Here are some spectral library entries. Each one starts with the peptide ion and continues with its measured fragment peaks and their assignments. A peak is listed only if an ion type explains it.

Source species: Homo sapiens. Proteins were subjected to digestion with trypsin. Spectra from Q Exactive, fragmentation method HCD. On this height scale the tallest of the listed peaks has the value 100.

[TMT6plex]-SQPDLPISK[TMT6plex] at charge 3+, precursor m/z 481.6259
183.149[26%] internal-LP-CO|185.092[3%] internal-PD-CO|201.123[2%] internal-IS|211.144[5%] internal-LP|213.087[10%] internal-PD|230.170[25%] intact tag|289.207[2%] a1|317.202[13%] b1|
337.225[4%] y4²⁺|376.275[19%] y1|417.265[8%] a2|427.249[5%] b2-H2O|428.233[2%] b2-NH3|445.260[47%] b2|463.307[81%] y2|558.380[2%] y3-H2O|
576.391[27%] y3|639.328[2%] b4-H2O|657.339[100%] b4|673.443[27%] y4|742.428[5%] a5|770.424[16%] b5
ID confidence: 0.99